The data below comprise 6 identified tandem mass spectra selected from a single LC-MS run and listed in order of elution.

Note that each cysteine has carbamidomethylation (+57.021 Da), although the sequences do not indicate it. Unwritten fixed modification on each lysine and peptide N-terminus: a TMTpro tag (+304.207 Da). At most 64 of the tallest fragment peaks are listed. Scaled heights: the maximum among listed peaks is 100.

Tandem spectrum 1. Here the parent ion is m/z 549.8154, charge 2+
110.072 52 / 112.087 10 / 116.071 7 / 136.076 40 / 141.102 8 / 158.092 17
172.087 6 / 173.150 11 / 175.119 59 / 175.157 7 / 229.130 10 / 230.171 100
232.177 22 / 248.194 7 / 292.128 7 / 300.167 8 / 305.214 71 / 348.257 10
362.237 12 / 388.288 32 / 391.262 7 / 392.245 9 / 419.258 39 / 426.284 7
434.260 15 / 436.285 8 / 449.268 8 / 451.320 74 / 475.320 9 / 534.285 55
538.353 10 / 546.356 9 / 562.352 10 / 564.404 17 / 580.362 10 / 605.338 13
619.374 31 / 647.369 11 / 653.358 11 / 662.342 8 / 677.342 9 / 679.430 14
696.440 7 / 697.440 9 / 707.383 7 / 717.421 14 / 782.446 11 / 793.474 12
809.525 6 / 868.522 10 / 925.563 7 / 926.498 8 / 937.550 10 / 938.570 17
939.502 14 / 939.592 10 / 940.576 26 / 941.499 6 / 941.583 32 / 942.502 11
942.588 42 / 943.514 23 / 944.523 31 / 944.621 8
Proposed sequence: SGIGYAAR (confidence 0.99)
Theoretical neutral mass: 1097.6154 Da
Fragment assignments:
305.214,intact tag
175.119,y1
136.076,imm Y
619.374,b4
158.092,y1-NH3
229.130,y2-NH3
562.352,b3
112.087,imm R-NH3
392.245,b1
449.268,b2
300.167,y3-NH3
707.383,y7

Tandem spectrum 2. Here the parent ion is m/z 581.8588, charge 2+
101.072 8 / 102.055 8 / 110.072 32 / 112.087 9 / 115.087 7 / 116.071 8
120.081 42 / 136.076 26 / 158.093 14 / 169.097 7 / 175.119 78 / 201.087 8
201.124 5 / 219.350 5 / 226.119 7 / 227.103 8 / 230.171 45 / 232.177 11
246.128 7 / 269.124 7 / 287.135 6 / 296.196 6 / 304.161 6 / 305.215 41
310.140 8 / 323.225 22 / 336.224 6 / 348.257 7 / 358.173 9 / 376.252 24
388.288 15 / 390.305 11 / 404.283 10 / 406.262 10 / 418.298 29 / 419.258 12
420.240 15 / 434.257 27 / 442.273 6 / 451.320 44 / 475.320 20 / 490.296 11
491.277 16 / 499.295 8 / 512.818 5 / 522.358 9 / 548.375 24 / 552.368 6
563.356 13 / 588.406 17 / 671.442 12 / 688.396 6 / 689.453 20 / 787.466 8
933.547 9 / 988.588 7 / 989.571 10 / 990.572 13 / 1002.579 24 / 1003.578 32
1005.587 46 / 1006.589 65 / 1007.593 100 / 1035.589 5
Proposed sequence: AVLTVAER (confidence 0.99)
Theoretical neutral mass: 1161.7042 Da
Fragment assignments:
175.119,y1
305.215,intact tag
376.252,b1
689.453,b4
475.320,b2
588.406,b3
158.093,y1-NH3
671.442,b4-H2O
112.087,imm R-NH3
358.173,y3-NH3
102.055,imm E
787.466,y7
348.257,a1
304.161,y2
688.396,y6
287.135,y2-NH3

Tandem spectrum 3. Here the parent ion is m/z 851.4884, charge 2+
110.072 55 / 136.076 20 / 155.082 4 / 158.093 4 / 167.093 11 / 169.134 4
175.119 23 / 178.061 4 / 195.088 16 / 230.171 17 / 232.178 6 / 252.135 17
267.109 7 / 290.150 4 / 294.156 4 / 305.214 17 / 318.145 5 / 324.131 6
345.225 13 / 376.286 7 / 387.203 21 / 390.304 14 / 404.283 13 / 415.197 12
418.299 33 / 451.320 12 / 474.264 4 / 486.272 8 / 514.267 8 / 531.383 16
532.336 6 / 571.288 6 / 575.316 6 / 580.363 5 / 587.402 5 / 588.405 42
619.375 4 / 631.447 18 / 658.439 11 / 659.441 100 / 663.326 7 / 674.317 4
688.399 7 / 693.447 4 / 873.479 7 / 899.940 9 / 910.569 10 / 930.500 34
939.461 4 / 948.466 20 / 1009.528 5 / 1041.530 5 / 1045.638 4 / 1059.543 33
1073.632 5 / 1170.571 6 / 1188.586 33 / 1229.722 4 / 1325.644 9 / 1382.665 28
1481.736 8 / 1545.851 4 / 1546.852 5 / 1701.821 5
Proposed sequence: VQSFNELEK (confidence 0.90)
Theoretical neutral mass: 1700.9594 Da
Fragment assignments:
305.214,intact tag
404.283,b1
451.320,y1
376.286,a1
532.336,b2
1009.528,b6
580.363,y2
693.447,y3
619.375,b3
Likely co-fragmented peptide: LIGAPPGYVGHEEGGQLTEAVR (3+, m/z 852.13): y1 175.119, y3 345.225, y4 474.264, b2 531.383, y5 575.316, b3 588.405, b4 659.441, y6 688.399, y8 873.479, b7 910.569, y9 930.500, y10 1059.543, b8 1073.632, y11 1188.586, b10 1229.722, y12 1325.644, y13 1382.665, y14 1481.736, y16 1701.821

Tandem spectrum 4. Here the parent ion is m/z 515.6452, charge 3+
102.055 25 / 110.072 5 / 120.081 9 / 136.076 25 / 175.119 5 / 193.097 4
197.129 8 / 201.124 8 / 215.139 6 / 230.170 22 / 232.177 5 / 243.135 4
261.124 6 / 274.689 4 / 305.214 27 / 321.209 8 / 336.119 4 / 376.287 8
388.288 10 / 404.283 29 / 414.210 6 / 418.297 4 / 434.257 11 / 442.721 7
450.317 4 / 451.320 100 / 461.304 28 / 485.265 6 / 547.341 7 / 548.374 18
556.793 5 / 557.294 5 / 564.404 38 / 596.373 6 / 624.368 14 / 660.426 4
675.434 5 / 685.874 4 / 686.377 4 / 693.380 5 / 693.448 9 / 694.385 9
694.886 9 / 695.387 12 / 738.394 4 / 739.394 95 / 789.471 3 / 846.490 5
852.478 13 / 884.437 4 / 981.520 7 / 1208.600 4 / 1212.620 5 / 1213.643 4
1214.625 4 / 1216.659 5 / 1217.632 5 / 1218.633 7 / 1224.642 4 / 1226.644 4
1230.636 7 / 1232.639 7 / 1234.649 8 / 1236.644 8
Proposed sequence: VGYDLELK (confidence 0.99)
Theoretical neutral mass: 1543.9107 Da
Fragment assignments:
451.320,y1
739.394,b4
564.404,y2
404.283,b1
461.304,b2
305.214,intact tag
102.055,imm E
136.076,imm Y
624.368,b3
852.478,b5
693.448,y3
376.287,a1
981.520,b6
215.139,internal LE-CO
596.373,a3
675.434,y3-H2O
243.135,internal LE
336.119,internal GYD

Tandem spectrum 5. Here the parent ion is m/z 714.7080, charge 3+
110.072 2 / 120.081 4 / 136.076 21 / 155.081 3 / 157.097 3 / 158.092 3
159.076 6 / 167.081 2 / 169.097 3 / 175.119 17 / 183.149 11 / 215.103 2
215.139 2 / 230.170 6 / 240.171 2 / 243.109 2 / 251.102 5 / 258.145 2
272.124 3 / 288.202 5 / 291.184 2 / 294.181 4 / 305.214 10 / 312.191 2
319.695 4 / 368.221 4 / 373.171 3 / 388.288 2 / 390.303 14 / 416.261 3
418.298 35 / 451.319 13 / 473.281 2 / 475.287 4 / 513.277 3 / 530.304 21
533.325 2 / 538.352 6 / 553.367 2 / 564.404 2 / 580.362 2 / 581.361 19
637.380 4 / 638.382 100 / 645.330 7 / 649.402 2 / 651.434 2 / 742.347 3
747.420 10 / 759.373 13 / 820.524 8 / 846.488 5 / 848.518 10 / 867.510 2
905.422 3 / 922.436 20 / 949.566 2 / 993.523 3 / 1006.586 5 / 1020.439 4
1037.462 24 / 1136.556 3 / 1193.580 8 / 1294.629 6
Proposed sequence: IYGPITGVDYNDNQLR (confidence 0.99)
Theoretical neutral mass: 2141.1078 Da
Fragment assignments:
638.382,b3
418.298,b1
1037.462,y8
530.304,y4
136.076,imm Y
922.436,y7
581.361,b2
175.119,y1
390.303,a1
759.373,y6
305.214,intact tag
848.518,b5
820.524,a5
645.330,y5
159.076,internal TG
1006.586,b7
288.202,y2
294.181,internal PIT-H2O
1020.439,y8-NH3
157.097,internal GV
373.171,internal TGVD
158.092,y1-NH3
416.261,y3
513.277,y4-NH3
742.347,y6-NH3
272.124,internal GVD
155.081,internal GP
553.367,a2
215.139,internal IT
949.566,b6
312.191,internal PIT
243.109,internal NQ
258.145,internal TGV
215.103,internal VD
Likely co-fragmented peptide: LDVDVM[+15.9949]PSVSEISK (3+, m/z 715.07): y1 451.319, b2 533.325, y2 538.352, y3 651.434, b4 747.420, b5 846.488, y5 867.510, b6 993.523

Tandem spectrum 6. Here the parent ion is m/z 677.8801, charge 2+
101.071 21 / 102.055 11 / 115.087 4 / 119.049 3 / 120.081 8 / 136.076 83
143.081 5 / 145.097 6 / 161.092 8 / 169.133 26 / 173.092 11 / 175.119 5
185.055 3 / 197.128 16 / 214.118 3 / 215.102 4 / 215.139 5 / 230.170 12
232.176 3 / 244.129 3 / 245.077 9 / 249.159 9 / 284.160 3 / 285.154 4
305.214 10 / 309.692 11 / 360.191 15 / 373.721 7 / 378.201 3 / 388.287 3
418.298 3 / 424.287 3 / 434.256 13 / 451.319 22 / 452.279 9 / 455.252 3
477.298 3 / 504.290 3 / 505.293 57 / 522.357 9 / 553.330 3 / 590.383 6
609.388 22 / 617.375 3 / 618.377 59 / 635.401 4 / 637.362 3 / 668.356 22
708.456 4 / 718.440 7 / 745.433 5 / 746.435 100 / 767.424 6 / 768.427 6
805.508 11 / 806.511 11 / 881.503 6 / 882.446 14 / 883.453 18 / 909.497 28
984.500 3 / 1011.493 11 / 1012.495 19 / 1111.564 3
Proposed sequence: EAIQYITAAA (confidence 0.98)
Theoretical neutral mass: 1353.7465 Da
Fragment assignments:
746.435,b4
136.076,imm Y
618.377,b3
505.293,b2
909.497,b5
101.071,imm Q
197.128,internal IT-H2O
360.191,internal YIT-H2O
434.256,b1
173.092,internal TA
102.055,imm E
305.214,intact tag
161.092,y2
718.440,a4
590.383,a3
881.503,a5
145.097,internal TA-CO
143.081,y2-H2O
215.139,internal IT
378.201,internal YIT
244.129,internal TAA
214.118,y3-H2O
477.298,a2

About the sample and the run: Organism(s): Arabidopsis thaliana. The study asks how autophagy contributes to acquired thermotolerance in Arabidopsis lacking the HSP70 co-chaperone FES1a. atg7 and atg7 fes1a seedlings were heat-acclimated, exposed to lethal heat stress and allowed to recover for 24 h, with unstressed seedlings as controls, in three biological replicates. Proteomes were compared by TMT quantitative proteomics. Experimental condition: material: seedlings; medium: MS solid medium. Proteins were proteolysed with trypsin. Spectra from Q Exactive HF, fragmentation method HCD.